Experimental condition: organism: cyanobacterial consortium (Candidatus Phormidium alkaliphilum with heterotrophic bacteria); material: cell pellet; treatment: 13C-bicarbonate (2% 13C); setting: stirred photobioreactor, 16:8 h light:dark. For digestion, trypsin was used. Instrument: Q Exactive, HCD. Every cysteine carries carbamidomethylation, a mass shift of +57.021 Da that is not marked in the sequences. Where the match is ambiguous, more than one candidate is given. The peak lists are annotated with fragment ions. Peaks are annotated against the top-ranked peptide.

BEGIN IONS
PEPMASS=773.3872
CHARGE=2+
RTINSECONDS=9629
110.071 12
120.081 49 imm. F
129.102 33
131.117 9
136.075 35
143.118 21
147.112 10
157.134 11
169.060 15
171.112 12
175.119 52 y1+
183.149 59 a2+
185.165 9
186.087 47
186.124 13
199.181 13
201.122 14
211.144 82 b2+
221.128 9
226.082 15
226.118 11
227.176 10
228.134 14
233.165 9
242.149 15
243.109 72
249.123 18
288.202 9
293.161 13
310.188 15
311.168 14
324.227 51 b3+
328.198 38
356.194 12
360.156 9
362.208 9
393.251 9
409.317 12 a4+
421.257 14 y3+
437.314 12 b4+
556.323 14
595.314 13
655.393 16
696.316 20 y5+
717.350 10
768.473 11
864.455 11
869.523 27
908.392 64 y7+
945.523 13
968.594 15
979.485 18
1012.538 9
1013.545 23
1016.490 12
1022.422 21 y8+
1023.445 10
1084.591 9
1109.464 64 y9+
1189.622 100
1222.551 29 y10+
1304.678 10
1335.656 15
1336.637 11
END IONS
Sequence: LPLLSNPDCDVFR [confident]
Mods: only the fixed ones | Elemental formula: C68H108N18O21S | Monoisotopic mass: 1544.7657 Da | Precursor error: -3.8 ppm | Share of listed intensity explained: 37% | Bonds covered: 8 of 12 | Measured neutral mass: 1544.760 Da